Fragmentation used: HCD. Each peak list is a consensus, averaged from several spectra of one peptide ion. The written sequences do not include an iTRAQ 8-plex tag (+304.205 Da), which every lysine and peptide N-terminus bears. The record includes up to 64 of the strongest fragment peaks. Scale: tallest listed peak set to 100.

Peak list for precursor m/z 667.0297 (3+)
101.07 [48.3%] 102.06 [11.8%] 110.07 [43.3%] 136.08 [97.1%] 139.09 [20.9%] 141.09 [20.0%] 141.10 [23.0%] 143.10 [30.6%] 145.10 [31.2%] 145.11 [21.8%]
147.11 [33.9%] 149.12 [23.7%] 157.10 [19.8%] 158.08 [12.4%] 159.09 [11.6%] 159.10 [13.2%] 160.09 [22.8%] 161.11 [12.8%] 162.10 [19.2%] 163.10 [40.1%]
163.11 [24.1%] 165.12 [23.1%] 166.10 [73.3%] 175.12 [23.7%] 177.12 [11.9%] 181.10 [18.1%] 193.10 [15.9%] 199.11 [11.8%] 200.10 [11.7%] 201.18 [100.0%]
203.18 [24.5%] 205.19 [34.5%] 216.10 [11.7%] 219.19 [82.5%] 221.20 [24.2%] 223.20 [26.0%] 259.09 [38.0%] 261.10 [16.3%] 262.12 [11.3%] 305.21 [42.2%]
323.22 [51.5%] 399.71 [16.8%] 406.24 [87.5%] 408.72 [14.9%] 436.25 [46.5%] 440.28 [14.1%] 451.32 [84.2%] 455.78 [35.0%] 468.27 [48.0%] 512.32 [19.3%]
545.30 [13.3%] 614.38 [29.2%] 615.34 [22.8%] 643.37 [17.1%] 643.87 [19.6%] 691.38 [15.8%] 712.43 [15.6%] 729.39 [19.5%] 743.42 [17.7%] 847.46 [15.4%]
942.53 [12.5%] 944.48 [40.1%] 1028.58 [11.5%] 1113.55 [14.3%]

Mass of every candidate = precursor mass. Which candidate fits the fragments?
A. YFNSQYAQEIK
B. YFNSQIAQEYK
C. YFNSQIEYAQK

The answer is B. b and y ions with a match: 5 for A, 9 for B and 6 for C.

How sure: 0.99
Peaks accounted for:
* 451.32 = y1
* 614.38 = y2
* 743.42 = y3
* 436.25 = y4++
* 942.53 = y5
* 468.27 = b1
* 615.34 = b2
* 729.39 = b3
* 944.48 = b5
* 440.28 = a1
* 101.07 = imm(Q)
* 102.06 = imm(E)
* 136.08 = imm(Y)
* 305.21 = whole tag